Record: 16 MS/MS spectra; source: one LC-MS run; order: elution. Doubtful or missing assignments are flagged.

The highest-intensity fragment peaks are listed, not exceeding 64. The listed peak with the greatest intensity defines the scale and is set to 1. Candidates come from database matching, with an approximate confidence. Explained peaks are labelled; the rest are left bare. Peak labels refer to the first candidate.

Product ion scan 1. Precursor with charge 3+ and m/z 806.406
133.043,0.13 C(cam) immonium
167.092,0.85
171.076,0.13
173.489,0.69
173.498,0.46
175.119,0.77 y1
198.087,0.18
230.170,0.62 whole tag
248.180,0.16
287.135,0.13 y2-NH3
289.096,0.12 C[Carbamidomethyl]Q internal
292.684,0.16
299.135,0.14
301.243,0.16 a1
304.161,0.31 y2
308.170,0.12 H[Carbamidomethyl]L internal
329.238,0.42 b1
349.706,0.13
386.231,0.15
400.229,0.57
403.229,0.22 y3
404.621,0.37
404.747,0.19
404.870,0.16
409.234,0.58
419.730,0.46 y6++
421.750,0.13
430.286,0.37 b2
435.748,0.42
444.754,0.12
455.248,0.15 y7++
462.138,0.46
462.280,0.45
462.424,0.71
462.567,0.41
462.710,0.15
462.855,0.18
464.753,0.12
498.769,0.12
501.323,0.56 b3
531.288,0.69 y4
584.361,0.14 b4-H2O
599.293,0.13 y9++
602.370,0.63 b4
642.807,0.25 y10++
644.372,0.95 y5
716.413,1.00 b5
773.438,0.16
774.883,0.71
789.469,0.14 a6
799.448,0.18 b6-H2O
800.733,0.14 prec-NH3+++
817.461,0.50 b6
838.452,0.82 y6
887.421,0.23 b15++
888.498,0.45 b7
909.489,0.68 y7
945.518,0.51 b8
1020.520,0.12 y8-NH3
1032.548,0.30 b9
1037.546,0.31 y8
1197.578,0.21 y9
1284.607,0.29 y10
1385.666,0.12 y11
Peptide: [TMT6plex]-VTATNTAGSTSC[Carbamidomethyl]QAH[Carbamidomethyl]LQVER [very likely]
Elemental formula: C95[13C]4H166N31[15N]O36S; Calculated mass: 2416.1968 Da; Measured neutral mass: 2416.196 Da

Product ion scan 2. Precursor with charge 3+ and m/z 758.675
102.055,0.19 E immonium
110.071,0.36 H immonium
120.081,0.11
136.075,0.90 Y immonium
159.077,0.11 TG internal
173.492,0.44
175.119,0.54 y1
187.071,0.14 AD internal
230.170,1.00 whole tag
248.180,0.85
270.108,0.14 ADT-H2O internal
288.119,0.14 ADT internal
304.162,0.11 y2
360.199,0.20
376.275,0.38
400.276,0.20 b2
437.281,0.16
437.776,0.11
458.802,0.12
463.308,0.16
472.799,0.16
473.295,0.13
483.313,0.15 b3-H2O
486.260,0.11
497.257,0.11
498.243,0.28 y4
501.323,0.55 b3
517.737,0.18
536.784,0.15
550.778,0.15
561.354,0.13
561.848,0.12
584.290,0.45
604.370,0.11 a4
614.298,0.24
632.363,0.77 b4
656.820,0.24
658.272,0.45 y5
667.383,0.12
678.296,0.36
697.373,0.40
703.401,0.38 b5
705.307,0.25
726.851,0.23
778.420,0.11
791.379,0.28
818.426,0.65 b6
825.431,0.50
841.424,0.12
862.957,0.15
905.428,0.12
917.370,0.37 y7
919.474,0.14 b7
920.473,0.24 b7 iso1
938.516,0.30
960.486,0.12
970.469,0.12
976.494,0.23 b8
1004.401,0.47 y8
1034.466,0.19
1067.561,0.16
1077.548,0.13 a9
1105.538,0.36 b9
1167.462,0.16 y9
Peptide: [TMT6plex]-GLTMADTGEYSC[Carbamidomethyl]VC[Carbamidomethyl]GHER picked at isotope +2 [near certain]
Elemental formula: C89[13C]4H147N26[15N]O33S3; Calculated mass: 2270.9921 Da; Measured neutral mass: 2273.003 Da (M+2 peak)

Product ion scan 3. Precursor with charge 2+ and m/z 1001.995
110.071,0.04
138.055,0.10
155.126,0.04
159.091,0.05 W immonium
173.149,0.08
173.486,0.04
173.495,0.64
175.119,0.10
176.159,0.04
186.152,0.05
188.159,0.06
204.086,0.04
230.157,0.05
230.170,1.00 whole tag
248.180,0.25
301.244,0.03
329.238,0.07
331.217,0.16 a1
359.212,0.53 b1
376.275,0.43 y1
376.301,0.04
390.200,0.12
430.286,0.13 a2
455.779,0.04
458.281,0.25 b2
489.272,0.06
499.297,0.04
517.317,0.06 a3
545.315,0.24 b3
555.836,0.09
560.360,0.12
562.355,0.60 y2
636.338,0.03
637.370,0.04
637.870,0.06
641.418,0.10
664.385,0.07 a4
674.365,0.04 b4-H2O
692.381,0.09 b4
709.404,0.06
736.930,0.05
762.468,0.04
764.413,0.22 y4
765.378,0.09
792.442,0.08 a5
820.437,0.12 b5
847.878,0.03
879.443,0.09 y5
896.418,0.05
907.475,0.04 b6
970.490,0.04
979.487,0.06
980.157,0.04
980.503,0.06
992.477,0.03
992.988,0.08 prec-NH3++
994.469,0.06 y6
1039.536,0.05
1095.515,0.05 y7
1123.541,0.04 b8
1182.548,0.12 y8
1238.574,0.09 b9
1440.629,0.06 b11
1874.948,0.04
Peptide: [TMT6plex]-EVSFQSTDDSDWK[TMT6plex] picked at isotope +1 [near certain]
Elemental formula: C82[13C]8H134N18[15N]2O31; Calculated mass: 2000.9733 Da; Measured neutral mass: 2001.975 Da (M+1 peak)

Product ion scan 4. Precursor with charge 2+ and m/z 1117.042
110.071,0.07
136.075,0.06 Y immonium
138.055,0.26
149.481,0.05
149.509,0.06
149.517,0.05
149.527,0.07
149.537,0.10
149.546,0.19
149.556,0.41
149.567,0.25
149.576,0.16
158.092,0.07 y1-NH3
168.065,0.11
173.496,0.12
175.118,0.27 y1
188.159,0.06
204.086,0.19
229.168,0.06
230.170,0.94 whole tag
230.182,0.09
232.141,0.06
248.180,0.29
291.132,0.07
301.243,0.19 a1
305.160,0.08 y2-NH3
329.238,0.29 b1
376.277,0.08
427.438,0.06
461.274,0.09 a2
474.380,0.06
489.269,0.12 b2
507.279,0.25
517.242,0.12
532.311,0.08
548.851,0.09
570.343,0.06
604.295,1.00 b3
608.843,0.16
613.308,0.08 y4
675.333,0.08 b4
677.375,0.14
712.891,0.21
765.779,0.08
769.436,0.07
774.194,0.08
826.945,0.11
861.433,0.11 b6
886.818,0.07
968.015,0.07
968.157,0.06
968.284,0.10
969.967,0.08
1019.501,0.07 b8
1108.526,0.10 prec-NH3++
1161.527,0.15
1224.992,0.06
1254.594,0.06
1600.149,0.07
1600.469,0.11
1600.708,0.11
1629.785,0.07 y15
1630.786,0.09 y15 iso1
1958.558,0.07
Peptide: [TMT6plex]-VC[Carbamidomethyl]N[Deamidated]ASVTGLSSGQEYQFR [very likely]
Elemental formula: C92[13C]4H150N25[15N]O33S; Calculated mass: 2232.0684 Da; Measured neutral mass: 2232.069 Da

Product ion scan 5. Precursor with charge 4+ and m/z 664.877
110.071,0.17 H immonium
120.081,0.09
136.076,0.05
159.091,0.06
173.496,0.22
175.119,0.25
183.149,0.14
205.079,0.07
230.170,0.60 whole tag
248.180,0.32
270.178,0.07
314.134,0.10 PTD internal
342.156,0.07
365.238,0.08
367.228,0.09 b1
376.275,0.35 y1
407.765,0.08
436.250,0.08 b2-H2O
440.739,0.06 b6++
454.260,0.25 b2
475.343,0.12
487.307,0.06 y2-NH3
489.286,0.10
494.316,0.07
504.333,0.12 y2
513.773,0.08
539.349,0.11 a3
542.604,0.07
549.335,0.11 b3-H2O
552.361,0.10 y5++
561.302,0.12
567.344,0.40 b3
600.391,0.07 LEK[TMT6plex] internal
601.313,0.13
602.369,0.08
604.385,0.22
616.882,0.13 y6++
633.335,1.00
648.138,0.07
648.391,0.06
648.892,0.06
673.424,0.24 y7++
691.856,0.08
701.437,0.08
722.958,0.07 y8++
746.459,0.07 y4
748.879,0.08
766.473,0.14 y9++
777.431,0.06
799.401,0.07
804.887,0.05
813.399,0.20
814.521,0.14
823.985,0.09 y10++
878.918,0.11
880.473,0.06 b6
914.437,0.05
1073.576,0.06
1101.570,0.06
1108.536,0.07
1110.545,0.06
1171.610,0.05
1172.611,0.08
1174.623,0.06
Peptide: [TMT6plex]-HSLPTDEDSVLEK[TMT6plex]LEQK[TMT6plex] picked at isotope +1 [near certain]
Elemental formula: C108[13C]12H198N25[15N]3O38; Calculated mass: 2654.4735 Da; Measured neutral mass: 2655.479 Da (M+1 peak)

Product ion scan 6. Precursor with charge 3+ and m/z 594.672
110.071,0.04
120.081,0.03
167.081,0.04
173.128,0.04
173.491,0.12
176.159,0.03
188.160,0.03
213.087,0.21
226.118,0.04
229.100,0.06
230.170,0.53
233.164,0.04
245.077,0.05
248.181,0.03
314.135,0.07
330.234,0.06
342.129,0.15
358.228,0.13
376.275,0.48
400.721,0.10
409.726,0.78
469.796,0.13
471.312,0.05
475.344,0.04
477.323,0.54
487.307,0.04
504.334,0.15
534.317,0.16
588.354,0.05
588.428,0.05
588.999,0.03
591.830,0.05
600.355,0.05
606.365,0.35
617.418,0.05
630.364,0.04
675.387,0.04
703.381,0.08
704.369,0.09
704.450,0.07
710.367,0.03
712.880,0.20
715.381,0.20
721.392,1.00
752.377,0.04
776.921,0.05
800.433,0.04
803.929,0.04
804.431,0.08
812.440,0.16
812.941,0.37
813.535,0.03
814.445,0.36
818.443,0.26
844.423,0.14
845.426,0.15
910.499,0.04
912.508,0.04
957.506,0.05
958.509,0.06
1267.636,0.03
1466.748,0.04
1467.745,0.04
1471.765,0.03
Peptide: no peptide assigned
Measured neutral mass: 1780.994 Da

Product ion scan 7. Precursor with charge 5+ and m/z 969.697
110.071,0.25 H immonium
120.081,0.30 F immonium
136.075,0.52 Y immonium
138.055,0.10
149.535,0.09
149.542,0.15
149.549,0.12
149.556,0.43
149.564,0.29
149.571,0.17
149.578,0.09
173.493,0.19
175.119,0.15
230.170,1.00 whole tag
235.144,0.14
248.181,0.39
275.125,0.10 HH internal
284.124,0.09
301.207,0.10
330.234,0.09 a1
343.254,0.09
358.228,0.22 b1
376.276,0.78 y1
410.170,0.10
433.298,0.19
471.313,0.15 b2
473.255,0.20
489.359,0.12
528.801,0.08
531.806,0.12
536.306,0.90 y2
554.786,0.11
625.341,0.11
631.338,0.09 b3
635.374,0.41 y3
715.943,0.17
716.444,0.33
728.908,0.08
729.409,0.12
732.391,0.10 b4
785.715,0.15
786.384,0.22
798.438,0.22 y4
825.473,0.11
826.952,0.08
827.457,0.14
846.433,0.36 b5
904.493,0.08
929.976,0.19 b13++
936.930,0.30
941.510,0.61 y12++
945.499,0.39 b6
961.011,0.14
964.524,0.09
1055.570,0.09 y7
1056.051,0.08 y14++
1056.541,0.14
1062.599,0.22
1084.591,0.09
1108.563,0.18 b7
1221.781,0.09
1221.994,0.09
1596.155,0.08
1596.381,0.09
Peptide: [TMT6plex]-QLC[Carbamidomethyl]TNVYYTVIHHPDGSGTFIVNDPQK[TMT6plex]EDSGLYVC[Carbamidomethyl]K[TMT6plex] picked at isotope +2 [very likely]
Elemental formula: C207[13C]12H336N51[15N]3O65S2; Calculated mass: 4841.4402 Da; Measured neutral mass: 4843.449 Da (M+2 peak)

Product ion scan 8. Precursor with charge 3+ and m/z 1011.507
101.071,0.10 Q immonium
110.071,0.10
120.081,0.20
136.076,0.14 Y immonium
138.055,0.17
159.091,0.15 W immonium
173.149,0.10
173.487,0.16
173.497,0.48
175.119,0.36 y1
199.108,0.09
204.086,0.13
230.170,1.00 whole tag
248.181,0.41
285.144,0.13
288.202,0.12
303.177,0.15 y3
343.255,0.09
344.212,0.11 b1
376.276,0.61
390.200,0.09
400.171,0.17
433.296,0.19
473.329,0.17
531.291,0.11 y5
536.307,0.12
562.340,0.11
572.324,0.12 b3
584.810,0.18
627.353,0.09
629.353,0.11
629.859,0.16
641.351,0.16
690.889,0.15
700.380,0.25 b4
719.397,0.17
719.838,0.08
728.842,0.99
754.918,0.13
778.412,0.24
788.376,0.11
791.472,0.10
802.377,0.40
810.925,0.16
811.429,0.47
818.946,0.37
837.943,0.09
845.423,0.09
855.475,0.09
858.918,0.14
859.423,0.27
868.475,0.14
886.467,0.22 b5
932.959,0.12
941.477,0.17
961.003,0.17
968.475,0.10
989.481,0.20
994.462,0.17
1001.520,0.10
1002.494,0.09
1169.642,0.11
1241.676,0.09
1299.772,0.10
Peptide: [TMT6plex]-NVEQWQGQYAGLQGQDLGQ[Deamidated]AVLDAGR picked at isotope +1 [long shot]; else [TMT6plex]-NVEQWQ[Deamidated]GQYAGLQGQDLGQAVLDAGR picked at isotope +1 [long shot]; else [TMT6plex]-NVEQWQGQYAGLQ[Deamidated]GQDLGQAVLDAGR picked at isotope +1 [long shot]; else [TMT6plex]-NVEQWQGQYAGLQGQ[Deamidated]DLGQAVLDAGR picked at isotope +1 [long shot]
Measured neutral mass: 3031.499 Da (M+1 peak)

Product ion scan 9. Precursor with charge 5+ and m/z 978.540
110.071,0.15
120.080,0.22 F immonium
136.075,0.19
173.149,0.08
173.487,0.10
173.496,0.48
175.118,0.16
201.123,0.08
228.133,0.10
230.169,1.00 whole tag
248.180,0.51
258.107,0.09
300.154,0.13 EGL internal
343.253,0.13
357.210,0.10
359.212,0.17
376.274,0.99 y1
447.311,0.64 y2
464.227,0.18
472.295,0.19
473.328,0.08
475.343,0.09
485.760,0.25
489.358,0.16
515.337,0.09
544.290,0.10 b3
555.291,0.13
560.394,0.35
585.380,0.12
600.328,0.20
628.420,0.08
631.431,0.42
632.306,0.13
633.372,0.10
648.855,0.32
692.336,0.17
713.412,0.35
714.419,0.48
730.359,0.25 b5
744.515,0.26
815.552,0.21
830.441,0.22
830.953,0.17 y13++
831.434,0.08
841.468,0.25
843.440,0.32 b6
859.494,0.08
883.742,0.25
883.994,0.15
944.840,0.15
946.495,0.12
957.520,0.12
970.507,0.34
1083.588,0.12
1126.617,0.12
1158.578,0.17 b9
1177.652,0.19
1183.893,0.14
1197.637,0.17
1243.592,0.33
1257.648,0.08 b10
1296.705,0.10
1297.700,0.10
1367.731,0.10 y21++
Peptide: [TMT6plex]-AQDEGLLSDVVPFK[TMT6plex]VPGK[TMT6plex]DTVTQDN[Deamidated]GIRPSSLEQMAK[TMT6plex] picked at isotope +1 [toss-up]; else [TMT6plex]-AQDEGLLSDVVPFK[TMT6plex]VPGK[TMT6plex]DTVTQDNGIRPSSLEQMAK[TMT6plex] picked at isotope +2 [toss-up]
Deamidation and a 13C precursor both add about 1 Da.
Protein's organism: Sus scrofa; Measured neutral mass: 4887.664 Da (M+1 peak)

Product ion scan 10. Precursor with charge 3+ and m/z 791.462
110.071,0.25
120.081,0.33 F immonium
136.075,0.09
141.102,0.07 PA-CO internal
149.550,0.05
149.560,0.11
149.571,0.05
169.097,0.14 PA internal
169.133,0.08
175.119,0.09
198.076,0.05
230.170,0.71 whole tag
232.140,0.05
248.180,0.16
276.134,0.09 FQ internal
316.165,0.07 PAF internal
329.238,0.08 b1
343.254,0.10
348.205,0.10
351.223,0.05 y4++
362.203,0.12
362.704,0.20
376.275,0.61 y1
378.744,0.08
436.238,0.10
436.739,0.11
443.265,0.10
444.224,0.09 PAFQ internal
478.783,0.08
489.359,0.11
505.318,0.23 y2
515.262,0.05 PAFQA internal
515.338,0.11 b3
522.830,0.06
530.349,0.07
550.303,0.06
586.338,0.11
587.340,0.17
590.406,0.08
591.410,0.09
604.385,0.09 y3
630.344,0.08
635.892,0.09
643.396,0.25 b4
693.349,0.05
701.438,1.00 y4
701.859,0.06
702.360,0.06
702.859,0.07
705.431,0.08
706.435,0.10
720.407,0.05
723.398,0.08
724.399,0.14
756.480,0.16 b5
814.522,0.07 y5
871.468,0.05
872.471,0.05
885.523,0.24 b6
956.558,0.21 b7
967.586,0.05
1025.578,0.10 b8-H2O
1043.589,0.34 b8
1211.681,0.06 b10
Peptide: [TMT6plex]-VSVQLEASPAFQAIPVEK[TMT6plex] picked at isotope +1 [near certain]
Elemental formula: C103[13C]8H181N23[15N]2O31; Calculated mass: 2370.3564 Da; Measured neutral mass: 2371.364 Da (M+1 peak)

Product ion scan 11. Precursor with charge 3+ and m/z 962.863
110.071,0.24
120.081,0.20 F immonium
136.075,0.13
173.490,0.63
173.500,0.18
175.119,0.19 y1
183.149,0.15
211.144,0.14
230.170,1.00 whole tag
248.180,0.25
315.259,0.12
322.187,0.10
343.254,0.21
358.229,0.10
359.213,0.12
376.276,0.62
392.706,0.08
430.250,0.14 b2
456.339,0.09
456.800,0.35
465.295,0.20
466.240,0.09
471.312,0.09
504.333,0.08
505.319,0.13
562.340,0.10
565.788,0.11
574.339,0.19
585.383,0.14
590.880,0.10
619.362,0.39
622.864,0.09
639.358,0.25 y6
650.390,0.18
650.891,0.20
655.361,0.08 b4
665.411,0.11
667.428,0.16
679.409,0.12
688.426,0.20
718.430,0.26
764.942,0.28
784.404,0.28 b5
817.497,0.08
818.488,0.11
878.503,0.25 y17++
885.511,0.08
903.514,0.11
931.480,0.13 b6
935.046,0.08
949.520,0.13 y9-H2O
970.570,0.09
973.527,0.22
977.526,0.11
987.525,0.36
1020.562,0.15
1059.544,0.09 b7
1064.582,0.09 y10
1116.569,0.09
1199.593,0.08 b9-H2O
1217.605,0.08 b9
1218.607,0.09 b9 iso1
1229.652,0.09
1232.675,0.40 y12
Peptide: [TMT6plex]-AEPQEFQASPLLLPAPTQVPQPAAR picked at isotope +1 [very likely]
Elemental formula: C128[13C]4H210N33[15N]O38; Calculated mass: 2884.5650 Da; Measured neutral mass: 2885.567 Da (M+1 peak)

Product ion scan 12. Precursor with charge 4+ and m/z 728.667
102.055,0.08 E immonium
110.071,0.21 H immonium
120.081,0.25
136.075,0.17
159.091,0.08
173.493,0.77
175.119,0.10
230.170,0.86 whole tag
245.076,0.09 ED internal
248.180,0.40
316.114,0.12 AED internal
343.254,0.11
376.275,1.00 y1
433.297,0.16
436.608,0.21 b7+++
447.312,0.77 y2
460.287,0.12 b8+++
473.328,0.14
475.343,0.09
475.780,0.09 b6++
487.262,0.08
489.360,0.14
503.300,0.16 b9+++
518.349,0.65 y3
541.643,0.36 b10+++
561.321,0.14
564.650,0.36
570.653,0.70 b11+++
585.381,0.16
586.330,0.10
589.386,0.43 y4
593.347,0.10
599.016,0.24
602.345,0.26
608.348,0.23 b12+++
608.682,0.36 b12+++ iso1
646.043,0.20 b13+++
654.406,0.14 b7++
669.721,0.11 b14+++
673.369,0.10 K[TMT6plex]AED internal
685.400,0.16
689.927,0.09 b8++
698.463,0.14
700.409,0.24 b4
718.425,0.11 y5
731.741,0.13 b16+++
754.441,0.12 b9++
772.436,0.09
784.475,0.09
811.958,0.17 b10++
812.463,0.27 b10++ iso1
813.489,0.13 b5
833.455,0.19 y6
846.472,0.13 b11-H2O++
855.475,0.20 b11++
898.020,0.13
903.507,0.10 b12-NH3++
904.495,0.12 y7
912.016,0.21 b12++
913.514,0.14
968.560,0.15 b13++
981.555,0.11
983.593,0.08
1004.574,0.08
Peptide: [TMT6plex]-VLEELHK[TMT6plex]AEDSLLAADEAAAK[TMT6plex] picked at isotope +1 [near certain]
Elemental formula: C120[13C]12H219N28[15N]3O41; Calculated mass: 2909.6318 Da; Protein's organism: Sus scrofa; Measured neutral mass: 2910.639 Da (M+1 peak)

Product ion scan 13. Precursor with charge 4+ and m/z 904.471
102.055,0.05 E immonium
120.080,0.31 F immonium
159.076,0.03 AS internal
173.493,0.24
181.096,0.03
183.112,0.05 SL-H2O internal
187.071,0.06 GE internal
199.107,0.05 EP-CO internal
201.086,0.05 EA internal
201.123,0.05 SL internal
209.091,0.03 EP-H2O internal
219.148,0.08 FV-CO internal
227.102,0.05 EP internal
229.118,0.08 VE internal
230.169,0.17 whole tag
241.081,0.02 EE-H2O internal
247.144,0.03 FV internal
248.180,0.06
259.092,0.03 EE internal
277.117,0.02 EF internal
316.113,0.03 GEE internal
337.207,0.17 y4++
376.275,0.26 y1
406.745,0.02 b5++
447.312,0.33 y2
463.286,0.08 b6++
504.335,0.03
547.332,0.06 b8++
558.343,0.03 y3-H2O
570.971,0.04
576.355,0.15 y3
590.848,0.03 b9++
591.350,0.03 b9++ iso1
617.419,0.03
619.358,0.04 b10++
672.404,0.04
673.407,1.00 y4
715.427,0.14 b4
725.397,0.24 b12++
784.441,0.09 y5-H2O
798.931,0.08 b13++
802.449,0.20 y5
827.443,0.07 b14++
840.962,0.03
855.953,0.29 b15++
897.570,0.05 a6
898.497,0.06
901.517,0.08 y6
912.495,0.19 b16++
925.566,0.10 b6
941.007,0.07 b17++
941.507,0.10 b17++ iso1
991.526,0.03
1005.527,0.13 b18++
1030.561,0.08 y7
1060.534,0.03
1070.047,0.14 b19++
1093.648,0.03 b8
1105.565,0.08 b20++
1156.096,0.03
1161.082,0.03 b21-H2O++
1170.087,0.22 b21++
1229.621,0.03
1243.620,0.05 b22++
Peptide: [TMT6plex]-RSLEPLPASGPDFGGLGEEAEFVEVEPEAK[TMT6plex] [near certain]
Elemental formula: C156[13C]8H254N36[15N]2O53; Calculated mass: 3613.8558 Da; Measured neutral mass: 3613.855 Da; Cleavage: one end was not made by the enzyme

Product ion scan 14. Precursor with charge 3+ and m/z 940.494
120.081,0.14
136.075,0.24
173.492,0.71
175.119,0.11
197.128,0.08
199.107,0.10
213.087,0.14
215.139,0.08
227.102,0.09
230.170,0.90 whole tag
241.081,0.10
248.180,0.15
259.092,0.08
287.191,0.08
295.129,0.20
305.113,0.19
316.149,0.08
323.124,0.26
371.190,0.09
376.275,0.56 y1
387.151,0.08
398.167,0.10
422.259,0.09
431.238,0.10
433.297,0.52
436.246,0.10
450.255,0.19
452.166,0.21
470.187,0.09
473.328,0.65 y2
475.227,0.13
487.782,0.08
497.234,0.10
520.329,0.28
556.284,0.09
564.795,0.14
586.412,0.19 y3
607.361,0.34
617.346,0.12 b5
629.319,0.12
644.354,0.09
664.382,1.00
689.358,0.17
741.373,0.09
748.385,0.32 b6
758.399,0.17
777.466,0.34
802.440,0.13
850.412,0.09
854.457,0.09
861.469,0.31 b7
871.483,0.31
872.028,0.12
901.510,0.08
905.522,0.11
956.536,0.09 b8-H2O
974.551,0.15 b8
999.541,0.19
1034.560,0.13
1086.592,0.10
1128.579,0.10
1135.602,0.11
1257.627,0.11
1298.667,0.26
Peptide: [TMT6plex]-ASATGMIIMDDVEVPEEN[Deamidated]VLPK[TMT6plex] picked at isotope +2 [very likely]
Elemental formula: C117[13C]8H207N25[15N]2O41S2; Calculated mass: 2816.4593 Da; Measured neutral mass: 2818.460 Da (M+2 peak)

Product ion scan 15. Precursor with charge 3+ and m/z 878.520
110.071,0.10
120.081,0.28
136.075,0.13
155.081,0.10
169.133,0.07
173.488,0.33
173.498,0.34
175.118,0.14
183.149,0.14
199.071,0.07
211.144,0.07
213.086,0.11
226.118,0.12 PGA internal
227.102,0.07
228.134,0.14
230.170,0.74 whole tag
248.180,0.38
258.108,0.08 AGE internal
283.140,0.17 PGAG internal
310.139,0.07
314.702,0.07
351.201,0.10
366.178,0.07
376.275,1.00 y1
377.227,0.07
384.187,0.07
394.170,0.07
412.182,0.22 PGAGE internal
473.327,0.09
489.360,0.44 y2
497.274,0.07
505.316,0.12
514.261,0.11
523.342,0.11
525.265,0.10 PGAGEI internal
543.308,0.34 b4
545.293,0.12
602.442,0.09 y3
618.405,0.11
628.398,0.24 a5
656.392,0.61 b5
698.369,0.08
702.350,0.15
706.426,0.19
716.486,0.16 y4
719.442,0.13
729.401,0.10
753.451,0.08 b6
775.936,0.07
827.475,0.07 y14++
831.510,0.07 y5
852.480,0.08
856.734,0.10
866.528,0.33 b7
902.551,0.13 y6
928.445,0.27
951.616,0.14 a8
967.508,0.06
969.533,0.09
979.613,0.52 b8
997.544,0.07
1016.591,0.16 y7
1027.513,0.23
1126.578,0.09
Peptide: [TMT6plex]-GAQGIPLIPGAGEIINADNIIK[TMT6plex] picked at isotope +1 [near certain]
Elemental formula: C113[13C]8H204N28[15N]2O34; Calculated mass: 2631.5365 Da; Protein's organism: Sus scrofa; Measured neutral mass: 2632.538 Da (M+1 peak)

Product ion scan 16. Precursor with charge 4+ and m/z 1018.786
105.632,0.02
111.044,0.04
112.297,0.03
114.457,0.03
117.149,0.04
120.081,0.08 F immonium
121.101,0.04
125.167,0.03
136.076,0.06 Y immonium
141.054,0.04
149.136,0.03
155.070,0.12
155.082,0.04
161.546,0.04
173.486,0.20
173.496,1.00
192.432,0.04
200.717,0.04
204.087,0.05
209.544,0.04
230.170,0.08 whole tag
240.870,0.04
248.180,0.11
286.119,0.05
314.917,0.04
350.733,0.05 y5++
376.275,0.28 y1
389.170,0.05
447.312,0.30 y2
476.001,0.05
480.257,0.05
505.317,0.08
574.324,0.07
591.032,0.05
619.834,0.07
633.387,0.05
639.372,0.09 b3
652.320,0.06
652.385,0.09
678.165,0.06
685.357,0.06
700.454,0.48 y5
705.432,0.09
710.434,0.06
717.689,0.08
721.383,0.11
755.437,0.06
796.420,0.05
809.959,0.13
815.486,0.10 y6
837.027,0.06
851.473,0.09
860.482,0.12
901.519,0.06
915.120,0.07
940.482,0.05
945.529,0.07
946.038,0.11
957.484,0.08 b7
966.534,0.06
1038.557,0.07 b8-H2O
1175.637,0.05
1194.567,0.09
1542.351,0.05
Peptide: [TMT6plex]-YFVSSGSVTVNADSSVQLLAEEAVTLDMLDPGVAK[TMT6plex] picked at isotope +1 [toss-up]
Measured neutral mass: 4071.115 Da (M+1 peak)

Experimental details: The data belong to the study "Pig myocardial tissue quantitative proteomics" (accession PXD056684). In terms of species, the sample is from Sus scrofa domesticus. Sample details: strain: Large White; material: myocardial tissue. The protein sample was treated with trypsin for digestion. Instrument and fragmentation method: Orbitrap Fusion, HCD.